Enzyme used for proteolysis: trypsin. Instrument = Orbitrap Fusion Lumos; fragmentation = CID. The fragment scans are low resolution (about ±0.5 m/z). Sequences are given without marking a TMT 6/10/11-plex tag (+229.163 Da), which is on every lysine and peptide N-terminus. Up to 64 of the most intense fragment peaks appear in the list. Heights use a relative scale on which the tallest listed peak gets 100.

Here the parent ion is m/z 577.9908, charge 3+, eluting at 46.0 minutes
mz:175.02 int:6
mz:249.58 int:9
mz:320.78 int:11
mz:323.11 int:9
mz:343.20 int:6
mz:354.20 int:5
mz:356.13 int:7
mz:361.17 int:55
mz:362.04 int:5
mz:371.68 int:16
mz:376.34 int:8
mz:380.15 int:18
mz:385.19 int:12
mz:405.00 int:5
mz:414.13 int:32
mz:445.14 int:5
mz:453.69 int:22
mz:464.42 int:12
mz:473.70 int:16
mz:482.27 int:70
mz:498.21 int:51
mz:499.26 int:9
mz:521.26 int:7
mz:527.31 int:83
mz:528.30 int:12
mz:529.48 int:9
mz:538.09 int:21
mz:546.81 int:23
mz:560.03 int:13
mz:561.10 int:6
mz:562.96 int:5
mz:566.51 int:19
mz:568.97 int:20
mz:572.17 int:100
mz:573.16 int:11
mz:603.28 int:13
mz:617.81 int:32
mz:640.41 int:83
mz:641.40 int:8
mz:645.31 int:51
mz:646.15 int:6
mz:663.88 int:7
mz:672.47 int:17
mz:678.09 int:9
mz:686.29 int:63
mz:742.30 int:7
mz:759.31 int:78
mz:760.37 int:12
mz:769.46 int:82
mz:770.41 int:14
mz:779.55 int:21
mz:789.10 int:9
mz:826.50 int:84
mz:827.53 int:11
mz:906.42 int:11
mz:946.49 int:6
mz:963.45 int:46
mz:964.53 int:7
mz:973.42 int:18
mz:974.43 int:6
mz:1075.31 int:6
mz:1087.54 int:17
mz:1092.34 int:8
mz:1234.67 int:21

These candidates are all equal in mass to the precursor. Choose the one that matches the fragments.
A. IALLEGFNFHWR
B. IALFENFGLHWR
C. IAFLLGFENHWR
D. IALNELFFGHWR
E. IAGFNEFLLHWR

Pick A, IALLEGFNFHWR. Ion matches (b and y): 26 for A, 12 for B, 13 for C, 13 for D and 9 for E.

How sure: secure
Assigned peaks:
175.02,y1
361.17,y2
498.21,y3
249.58,y3++
645.31,y4
323.11,y4++
759.31,y5
380.15,y5++
906.42,y6
453.69,y6++
963.45,y7
482.27,y7++
1092.34,y8
546.81,y8++
603.28,y9++
343.20,b1
527.31,b3
640.41,b4
320.78,b4++
769.46,b5
385.19,b5++
826.50,b6
973.42,b7
1087.54,b8
1234.67,b9
617.81,b9++
686.29,b10++
779.55,b11++
742.30,y5-NH3
946.49,y7-NH3
414.13,b6++ or b2
572.17,parent-H2O+++
362.04,y2 isotope
499.26,y3 isotope
528.30,b3 isotope
641.40,b4 isotope
646.15,y4 isotope
760.37,y5 isotope
770.41,b5 isotope
827.53,b6 isotope
964.53,y7 isotope
974.43,b7 isotope